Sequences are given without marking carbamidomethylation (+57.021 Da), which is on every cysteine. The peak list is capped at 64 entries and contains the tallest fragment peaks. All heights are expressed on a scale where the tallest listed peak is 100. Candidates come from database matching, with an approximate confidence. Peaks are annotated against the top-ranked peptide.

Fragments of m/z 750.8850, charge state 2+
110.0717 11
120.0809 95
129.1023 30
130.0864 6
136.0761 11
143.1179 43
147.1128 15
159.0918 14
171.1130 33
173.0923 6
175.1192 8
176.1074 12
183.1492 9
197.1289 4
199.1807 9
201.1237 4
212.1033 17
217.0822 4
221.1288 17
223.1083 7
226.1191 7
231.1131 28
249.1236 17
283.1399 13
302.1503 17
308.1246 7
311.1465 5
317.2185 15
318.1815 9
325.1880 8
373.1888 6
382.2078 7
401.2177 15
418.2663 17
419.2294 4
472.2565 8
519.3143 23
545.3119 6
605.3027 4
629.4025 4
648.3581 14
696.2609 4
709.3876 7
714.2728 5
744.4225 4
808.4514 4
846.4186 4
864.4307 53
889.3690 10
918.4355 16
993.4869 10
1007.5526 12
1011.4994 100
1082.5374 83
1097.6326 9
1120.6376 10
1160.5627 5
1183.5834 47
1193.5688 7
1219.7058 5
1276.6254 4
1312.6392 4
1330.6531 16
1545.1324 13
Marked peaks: y1 +K at 147.1128, y3 +GL at 317.2185, y4 +T at 418.2663, y5 +T at 519.3143, y6 +E at 648.3581, y8 +DT at 864.4307, y9 +F at 1011.4994, y10 +A at 1082.5374, y11 +T at 1183.5834, y12 +F at 1330.6531, b2 +AV at 171.1130, b3 +F at 318.1815, b4 +T at 419.2294, y1-H2O at 129.1023, y1-NH3 at 130.0864, y8-H2O at 846.4186, y9-H2O at 993.4869, y12-H2O at 1312.6392, b4-H2O at 401.2177, b5-H2O at 472.2565, a2 at 143.1179, internal TA at 173.0923, internal DT at 217.0822, internal FT-CO at 221.1288, internal FT-H2O at 231.1131, internal FT at 249.1236, imm(F) at 120.0809
Best hit: AVFTAFDTETTGLK
How sure: secure
Mods: none | Theoretical neutral mass: 1499.7508 Da | Mass error: +3.1 ppm | Share of listed intensity explained: 70% | Precursor neutral mass: 1499.755 Da

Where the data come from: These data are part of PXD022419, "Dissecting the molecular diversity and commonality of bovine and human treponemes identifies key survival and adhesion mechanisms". The sample: organism: Treponema phagedenis; material: cell pellet. Digestion enzyme: trypsin. For these measurements the instrument was Q Exactive.